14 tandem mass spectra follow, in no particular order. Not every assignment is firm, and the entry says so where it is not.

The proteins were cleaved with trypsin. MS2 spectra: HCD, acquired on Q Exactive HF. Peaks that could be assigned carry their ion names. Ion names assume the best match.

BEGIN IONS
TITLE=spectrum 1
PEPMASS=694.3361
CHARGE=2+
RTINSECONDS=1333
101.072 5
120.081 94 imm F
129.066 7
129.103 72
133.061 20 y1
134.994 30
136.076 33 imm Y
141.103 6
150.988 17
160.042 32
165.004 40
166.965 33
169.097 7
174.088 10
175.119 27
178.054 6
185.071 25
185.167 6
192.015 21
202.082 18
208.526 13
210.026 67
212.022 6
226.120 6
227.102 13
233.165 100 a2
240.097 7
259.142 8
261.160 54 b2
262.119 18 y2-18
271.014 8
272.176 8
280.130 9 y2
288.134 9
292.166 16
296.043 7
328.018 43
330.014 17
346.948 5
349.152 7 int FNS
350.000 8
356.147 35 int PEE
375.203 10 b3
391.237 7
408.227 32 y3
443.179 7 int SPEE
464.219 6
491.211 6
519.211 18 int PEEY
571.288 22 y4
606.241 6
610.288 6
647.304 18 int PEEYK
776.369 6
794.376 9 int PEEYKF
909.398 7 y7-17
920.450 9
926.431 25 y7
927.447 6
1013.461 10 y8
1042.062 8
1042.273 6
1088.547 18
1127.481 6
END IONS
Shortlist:
1. IFNSPEEYKFN (confidence 90%)

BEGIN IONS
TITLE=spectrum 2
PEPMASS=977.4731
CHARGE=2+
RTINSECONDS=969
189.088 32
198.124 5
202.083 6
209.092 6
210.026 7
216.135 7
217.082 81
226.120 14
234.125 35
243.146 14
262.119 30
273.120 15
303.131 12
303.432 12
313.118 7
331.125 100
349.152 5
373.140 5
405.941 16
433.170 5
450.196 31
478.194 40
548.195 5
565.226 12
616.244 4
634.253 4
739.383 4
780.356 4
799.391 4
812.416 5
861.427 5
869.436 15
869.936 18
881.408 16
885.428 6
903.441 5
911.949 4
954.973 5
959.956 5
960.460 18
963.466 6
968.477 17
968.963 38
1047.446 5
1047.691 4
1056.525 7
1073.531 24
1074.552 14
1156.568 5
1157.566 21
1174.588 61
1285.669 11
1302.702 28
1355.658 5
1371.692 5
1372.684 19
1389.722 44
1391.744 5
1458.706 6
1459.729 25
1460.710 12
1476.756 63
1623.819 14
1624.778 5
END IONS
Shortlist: none found

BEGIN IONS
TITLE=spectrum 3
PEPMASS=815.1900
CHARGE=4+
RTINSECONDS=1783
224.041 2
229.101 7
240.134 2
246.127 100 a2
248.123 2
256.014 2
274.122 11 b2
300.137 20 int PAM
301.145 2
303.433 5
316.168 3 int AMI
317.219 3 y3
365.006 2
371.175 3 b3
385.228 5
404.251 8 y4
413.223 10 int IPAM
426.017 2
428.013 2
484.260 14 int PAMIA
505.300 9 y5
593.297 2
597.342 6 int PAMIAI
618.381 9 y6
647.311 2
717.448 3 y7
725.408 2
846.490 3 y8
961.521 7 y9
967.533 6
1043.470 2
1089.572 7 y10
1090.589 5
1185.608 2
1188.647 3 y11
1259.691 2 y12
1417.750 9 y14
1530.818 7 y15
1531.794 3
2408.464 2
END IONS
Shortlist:
1. C[Carbamidomethyl]IPAMIAIQKNPNFKLGTAVQDEVITSLGK via the M+1 peak (confidence 30%)
2. C[Carbamidomethyl]IPAMIAIQKN[Deamidated]PNFKLGTAVQDEVITSLGK (confidence 25%)
3. C[Carbamidomethyl]IPAMIAIQKNPN[Deamidated]FKLGTAVQDEVITSLGK (confidence 25%)
4. C[Carbamidomethyl]IPAMIAIQ[Deamidated]KNPNFKLGTAVQDEVITSLGK (confidence 5%)
A deamidated peptide is hard to tell from a heavier isotope of the unmodified one.

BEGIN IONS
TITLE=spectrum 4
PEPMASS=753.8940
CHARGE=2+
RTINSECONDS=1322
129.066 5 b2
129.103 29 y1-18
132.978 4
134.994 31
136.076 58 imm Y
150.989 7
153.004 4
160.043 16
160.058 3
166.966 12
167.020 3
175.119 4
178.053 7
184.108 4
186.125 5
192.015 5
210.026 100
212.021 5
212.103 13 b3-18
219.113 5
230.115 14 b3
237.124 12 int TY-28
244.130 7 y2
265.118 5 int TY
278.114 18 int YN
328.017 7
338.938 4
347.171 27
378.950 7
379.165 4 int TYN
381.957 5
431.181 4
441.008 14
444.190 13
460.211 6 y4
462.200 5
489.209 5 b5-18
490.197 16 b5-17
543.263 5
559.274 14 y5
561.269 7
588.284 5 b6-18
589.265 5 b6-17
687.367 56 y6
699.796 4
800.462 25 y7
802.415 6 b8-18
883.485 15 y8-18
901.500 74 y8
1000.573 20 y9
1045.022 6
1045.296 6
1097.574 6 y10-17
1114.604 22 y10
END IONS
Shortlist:
1. AGTYNVTLKVTDD[Dehydrated]K (confidence 50%)
2. AGTYNVTLKVTD[Dehydrated]DK (confidence 20%)
3. AGTYNVTLKVT[Dehydrated]DDK (confidence 15%)
The peaks do not settle the modification site.

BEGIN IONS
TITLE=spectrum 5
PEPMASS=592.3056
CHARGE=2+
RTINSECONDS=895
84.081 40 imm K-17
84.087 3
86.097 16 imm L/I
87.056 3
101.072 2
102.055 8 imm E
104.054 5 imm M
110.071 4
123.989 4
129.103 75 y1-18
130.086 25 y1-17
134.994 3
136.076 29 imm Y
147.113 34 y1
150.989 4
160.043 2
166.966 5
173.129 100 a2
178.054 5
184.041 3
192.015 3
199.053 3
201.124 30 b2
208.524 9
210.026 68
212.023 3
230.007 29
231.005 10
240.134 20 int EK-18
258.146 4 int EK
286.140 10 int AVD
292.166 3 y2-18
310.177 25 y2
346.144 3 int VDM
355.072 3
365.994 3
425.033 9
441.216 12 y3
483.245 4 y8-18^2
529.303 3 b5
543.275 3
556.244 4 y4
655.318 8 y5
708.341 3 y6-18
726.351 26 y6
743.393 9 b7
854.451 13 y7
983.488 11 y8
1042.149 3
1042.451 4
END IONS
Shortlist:
1. SLEKAVDMYK (confidence 99%)

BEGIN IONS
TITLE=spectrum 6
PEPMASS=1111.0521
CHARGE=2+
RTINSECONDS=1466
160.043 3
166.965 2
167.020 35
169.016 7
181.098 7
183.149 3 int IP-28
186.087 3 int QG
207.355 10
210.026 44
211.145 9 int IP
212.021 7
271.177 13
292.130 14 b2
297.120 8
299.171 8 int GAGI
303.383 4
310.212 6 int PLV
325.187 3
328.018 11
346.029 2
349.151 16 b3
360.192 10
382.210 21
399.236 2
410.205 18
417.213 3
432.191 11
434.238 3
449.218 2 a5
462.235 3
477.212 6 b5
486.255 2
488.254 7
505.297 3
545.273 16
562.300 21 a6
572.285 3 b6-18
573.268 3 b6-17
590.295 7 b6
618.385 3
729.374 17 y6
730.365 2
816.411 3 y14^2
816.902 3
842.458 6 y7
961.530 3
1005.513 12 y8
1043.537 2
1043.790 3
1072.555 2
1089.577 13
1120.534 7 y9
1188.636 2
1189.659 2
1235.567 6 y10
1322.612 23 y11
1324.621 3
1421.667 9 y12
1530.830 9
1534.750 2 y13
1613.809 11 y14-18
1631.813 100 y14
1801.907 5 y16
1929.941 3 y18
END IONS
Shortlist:
1. YQGAGIPLVSDDYLKD[Dehydrated]HGYK (confidence 55%)

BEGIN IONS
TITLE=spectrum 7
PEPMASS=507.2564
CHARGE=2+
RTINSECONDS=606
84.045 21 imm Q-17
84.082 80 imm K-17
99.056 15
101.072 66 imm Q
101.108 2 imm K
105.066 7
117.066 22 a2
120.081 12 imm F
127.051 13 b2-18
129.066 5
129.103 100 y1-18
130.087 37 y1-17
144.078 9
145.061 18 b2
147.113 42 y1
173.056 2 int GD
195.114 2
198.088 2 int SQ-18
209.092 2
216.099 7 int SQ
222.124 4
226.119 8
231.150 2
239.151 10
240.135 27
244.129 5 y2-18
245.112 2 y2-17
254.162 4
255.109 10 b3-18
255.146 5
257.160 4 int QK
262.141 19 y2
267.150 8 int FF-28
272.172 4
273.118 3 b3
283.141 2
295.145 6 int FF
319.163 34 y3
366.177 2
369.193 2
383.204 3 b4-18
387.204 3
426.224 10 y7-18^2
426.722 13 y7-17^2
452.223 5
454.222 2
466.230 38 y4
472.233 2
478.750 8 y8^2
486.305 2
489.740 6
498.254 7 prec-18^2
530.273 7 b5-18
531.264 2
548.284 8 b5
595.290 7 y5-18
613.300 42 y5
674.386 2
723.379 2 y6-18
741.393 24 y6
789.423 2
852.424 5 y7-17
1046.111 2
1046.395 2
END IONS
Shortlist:
1. GSQKFFGDK (confidence 99%)

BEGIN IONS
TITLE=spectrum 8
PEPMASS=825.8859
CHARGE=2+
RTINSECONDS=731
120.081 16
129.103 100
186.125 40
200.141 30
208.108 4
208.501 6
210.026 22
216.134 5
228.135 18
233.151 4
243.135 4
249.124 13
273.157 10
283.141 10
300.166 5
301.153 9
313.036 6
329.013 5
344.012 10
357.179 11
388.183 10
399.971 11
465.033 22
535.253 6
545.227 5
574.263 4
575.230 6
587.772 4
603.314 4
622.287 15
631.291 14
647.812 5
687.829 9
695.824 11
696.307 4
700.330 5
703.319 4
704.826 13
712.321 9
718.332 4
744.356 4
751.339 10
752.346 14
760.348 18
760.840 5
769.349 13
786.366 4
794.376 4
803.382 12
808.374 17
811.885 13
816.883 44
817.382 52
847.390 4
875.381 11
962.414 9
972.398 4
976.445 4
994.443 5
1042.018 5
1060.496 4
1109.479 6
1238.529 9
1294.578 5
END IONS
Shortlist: no peptide assigned

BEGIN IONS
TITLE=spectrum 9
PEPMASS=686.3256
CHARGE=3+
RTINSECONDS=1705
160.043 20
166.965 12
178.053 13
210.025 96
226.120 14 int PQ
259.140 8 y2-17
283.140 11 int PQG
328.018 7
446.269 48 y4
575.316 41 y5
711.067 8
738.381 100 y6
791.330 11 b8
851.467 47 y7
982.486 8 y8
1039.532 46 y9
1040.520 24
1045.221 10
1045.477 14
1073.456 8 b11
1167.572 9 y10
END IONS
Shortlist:
1. SGSNTAWSPQGMIYEGLTR via the M+2 peak (confidence 90%)

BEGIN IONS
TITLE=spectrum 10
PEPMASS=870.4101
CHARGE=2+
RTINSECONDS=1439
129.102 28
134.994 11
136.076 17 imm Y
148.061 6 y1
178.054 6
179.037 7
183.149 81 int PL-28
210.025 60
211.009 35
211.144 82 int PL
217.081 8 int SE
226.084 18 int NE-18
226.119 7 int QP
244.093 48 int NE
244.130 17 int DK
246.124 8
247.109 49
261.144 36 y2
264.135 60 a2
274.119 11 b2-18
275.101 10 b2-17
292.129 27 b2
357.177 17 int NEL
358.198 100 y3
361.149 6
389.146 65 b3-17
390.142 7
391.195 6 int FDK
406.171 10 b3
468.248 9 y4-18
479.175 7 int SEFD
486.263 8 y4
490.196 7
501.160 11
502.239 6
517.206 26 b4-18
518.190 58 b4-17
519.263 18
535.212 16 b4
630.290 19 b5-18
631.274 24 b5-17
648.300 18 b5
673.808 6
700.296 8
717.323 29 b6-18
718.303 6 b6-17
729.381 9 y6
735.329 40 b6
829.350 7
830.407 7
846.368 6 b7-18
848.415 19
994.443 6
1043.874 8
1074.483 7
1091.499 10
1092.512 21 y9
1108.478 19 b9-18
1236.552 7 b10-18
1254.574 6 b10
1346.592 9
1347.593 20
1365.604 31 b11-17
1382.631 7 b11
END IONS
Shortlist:
1. QYNELSEFDKQPLE (confidence 99%)

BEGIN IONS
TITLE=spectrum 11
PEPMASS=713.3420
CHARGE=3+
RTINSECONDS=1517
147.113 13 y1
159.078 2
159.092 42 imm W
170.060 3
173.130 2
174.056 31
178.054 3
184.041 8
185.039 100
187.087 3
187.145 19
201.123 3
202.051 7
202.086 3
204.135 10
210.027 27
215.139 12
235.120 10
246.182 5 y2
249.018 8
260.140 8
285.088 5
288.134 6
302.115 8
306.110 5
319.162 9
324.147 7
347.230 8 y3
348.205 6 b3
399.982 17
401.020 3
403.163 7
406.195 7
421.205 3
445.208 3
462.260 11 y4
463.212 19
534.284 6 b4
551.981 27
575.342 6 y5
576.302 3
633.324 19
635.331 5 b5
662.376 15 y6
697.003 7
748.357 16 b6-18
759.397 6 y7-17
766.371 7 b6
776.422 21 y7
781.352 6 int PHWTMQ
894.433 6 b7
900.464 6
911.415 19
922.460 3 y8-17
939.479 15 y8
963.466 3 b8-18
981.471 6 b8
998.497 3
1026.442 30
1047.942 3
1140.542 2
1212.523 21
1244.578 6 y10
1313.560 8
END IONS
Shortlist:
1. IPHWTMQSW[Dioxidation]YNSIDTVK (confidence 90%)

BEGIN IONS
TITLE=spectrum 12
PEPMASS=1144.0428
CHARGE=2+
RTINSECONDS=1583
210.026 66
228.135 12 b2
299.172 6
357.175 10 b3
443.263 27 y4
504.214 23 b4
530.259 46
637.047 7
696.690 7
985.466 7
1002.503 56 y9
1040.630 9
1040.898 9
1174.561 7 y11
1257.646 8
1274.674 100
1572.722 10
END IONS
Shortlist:
1. LNEM[Oxidation]IVYSFGDPSNNFKE[Dehydrated]GK (confidence 35%)

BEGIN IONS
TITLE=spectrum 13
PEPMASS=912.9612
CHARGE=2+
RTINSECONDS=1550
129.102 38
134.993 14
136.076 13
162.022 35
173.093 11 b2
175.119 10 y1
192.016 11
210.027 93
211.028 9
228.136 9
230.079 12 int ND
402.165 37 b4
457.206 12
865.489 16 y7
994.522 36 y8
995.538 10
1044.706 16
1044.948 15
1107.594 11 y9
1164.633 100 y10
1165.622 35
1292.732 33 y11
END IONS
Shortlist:
1. TANDMKGIETFTEVLR (confidence 99%)

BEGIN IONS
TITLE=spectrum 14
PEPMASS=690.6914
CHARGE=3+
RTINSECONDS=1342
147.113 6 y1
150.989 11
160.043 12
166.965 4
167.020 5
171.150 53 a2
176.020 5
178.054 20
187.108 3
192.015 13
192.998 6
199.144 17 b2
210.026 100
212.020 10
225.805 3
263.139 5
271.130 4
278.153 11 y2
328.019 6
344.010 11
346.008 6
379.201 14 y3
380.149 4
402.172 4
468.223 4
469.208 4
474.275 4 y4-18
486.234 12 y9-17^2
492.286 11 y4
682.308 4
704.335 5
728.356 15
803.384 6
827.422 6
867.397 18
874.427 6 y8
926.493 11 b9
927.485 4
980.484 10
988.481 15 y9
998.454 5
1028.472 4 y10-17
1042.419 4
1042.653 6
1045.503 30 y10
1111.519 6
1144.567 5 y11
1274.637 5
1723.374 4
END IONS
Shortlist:
1. VVGNDKALEVGNAD[Dehydrated]DVLTMK (confidence 45%)
2. VVGNDKALEVGNADD[Dehydrated]VLTMK (confidence 45%)
The peaks do not settle the modification site.